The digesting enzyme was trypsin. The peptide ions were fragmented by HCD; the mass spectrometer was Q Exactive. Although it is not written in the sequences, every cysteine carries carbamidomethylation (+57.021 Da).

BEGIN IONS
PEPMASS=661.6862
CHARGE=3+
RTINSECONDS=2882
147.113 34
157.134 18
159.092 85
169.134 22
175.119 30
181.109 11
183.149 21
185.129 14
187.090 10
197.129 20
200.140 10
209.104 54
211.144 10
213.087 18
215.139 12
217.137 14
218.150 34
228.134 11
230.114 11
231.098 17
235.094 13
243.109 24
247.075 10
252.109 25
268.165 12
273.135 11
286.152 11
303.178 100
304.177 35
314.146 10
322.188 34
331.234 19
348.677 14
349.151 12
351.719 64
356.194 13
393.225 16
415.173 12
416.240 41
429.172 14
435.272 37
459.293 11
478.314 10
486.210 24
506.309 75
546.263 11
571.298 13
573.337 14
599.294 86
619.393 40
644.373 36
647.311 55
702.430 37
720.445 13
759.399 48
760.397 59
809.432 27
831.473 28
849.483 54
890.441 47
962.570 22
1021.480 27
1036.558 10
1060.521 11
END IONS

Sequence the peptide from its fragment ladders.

The 3+ precursor at m/z 661.6862 corresponds to a neutral mass of 1982.037 Da.

y-ion ladder, read starting at the C-terminus, from H2O plus a proton (19.018):
y1 147.113: +128.095 = K
y2 218.150: +71.037 = A
y3 331.234: +113.084 = L/I
y4 459.293: +128.059 = Q
y5 573.337: +114.044 = N
y6 644.373: +71.036 = A
y7 759.399: +115.026 = D
y8 890.441: +131.042 = M
y9 1021.480: +131.039 = M
Last y -> MH+ (whole peptide): 961.56 = a gap, not read here

b ions in order from the N-terminus, measured from a proton (1.007):
b2 209.104: +208.097 = a gap that fits A + H (order open)
b3 322.188: +113.084 = L/I
b4 435.272: +113.084 = L/I
b5 506.309: +71.037 = A
b6 619.393: +113.084 = L/I
b7 720.445: +101.052 = T
b8 849.483: +129.038 = E
b9 962.570: +113.087 = L/I

Sequence with mass gaps: <208.097>LLALTELMMDANQLAK. I and L are not distinguished.

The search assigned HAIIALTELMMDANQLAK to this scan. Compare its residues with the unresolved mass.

208.097: HA, 208.096 by calculation
Total: 1982.033 Da calculated, 1982.037 Da from the precursor.

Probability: 99%
Marked peaks: y1 = 147.113 | internal AI-CO = 157.134 | a2 = 181.109 | internal AI = 185.129 | internal LT-H2O = 197.129 | y2-H2O = 200.140 | b2 = 209.104 | internal TE-H2O = 213.087 | internal LT = 215.139 | y2 = 218.150 | internal TE = 231.098 | internal NQ = 243.109 | internal MD = 247.075 | b3-H2O = 304.177 | internal ANQ = 314.146 | b3 = 322.188 | y3 = 331.234 | b7-H2O^2 = 351.719 | internal NQL = 356.194 | b8-H2O^2 = 416.240 | internal DANQ = 429.172 | b4 = 435.272 | y4 = 459.293 | a5 = 478.314 | b5 = 506.309 | y5 = 573.337 | b6 = 619.393 | y6 = 644.373 | b7-H2O = 702.430 | b7 = 720.445 | y7 = 759.399 | b8-H2O = 831.473 | b8 = 849.483 | y8 = 890.441 | b9 = 962.570 | y9 = 1021.480